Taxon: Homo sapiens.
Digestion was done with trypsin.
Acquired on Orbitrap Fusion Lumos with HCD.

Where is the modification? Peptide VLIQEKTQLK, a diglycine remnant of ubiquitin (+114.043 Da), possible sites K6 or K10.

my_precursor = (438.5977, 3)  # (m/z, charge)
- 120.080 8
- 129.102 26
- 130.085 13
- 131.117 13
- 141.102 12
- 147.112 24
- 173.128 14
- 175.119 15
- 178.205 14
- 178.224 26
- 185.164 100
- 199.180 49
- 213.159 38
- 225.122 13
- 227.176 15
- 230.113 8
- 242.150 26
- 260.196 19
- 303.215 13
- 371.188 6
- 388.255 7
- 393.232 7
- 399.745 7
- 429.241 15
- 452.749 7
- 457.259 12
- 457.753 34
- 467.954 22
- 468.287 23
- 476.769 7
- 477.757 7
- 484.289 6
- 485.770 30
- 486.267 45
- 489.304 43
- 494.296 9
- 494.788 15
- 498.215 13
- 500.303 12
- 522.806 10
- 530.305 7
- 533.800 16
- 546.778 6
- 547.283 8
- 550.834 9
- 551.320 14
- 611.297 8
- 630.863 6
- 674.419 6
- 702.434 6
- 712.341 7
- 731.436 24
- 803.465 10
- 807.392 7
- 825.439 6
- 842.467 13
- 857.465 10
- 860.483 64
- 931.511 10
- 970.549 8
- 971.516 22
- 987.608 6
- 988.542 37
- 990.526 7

The signal assigned to y1 at 147.112, y2 at 260.196 and y4 at 489.304 is compatible with K6 and not with K10. Site assignment: K6 (VLIQEK(+114.04)TQLK).

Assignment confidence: secure, 99%
Labelled peaks:
  185.164 a2
  860.483 y6
  199.180 internal LI-CO
  486.267 y7-NH3(2+)
  489.304 y4
  213.159 b2
  988.542 y7
  485.770 y7-H2O(2+)
  129.102 y1-H2O
  242.150 internal IQ
  147.112 y1
  731.436 y5
  971.516 y7-NH3
  260.196 y2
  227.176 internal LI
  551.320 y8(2+)
  842.467 y6-H2O
  130.085 y1-NH3
  230.113 internal TQ
  388.255 y3